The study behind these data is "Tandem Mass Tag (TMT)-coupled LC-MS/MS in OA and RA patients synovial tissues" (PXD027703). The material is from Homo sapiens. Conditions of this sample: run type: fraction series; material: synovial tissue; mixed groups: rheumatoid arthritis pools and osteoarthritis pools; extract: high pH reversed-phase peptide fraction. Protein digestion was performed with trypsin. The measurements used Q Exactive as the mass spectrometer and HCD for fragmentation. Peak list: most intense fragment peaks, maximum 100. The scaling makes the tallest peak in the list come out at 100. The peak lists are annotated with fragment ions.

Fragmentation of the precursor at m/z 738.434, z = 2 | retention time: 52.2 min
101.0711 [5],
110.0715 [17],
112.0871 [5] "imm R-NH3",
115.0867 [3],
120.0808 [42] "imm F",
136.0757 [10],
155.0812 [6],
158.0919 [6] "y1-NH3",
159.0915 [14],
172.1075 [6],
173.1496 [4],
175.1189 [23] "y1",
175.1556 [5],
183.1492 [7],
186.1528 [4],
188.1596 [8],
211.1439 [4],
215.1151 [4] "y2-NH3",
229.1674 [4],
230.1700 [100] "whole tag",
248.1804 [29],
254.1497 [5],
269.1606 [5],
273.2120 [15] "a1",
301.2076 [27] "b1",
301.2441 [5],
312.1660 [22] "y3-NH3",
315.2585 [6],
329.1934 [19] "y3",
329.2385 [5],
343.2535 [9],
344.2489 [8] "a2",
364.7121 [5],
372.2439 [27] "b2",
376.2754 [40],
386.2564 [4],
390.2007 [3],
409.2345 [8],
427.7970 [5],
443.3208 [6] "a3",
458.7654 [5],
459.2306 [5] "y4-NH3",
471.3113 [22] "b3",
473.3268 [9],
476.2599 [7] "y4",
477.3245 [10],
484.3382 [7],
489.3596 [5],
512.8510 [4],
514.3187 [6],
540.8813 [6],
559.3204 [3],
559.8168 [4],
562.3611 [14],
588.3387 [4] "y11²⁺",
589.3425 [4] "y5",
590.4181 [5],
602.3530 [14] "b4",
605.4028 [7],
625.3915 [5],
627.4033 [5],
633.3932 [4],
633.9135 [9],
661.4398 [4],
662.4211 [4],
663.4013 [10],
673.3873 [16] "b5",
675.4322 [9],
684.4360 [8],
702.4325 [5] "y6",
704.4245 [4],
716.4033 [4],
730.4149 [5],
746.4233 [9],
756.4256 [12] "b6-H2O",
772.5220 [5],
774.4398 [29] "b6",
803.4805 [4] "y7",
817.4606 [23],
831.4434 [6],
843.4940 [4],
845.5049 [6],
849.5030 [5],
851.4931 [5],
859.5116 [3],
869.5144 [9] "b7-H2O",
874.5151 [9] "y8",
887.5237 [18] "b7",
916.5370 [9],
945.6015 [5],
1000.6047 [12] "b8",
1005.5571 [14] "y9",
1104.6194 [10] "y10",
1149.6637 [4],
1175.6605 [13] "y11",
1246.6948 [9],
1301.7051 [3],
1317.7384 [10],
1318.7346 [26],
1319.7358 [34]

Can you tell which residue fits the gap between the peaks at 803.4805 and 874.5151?
Observed difference: 71.0346. Matching residue: alanine (A). Residue mass: 71.0371.

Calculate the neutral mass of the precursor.
1474.853 Da, calculated as (m/z − 1.00728) × 2.

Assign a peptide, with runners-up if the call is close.
[TMT6plex]-AAVMATLLFPGR [very high]

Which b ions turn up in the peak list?
b1, b2, b3, b4, b5, b6, b7 and b8.